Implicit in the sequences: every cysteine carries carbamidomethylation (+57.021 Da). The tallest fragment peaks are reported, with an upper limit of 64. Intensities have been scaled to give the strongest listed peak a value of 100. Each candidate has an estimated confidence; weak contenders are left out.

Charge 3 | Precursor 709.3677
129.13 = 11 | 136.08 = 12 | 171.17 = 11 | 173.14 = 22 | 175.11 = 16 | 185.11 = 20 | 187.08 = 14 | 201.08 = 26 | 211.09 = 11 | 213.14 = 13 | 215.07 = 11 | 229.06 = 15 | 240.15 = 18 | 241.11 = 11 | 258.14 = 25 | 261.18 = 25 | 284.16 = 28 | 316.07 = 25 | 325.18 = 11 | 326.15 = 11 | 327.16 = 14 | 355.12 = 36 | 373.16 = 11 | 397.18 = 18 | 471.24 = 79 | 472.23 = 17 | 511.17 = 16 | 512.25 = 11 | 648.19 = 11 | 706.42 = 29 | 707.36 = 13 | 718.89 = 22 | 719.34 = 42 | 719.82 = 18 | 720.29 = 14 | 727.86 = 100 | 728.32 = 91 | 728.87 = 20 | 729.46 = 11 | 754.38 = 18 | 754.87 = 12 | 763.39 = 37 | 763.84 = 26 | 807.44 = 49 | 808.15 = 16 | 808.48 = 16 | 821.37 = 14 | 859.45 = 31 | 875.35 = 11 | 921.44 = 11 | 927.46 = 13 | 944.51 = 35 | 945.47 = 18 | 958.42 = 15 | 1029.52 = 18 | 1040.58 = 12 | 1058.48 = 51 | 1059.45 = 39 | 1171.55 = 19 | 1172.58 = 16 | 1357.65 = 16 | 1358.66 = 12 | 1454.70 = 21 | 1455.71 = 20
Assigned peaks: b2 (173.14), y1 (175.11), a3 (258.14), y5++ (325.18), b4-H2O (355.12), b4 (373.16), y6 (706.42), y6 M+1 (707.36), y13-H2O++ (718.89), y13++ (727.86), y14-H2O++ (754.38), y14++ (763.39), y7 (807.44), y15++ (821.37), y17++ (921.44), y8-NH3 (927.46), y8 (944.51), y8 M+1 (945.47), y9-H2O (1040.58), y9 (1058.48), y9 M+1 (1059.45), y10 (1171.55), y10 M+1 (1172.58), y12 (1357.65), y12 M+1 (1358.66), y13 (1454.70), y13 M+1 (1455.71)
Suggested sequence: DGISLDAPGEINHTGTLIFR
P(correct): 99%
Formula: C93H148N26O31
Cleavages seen: 14 of 19
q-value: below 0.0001
Protein match: Phage Tail Collar (Tery_1091, Q116W7)
Location: 392-411
Protein's organism: Trichodesmium erythraeum
Neutral mass: 2125.081 Da

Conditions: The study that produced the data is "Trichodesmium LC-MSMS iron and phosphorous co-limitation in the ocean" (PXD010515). Organism(s): Trichodesmium erythraeum IMS101. Protein digestion was performed with trypsin. The experiment used Orbitrap Fusion as its mass spectrometer. Fragment tolerance: 0.5 m/z.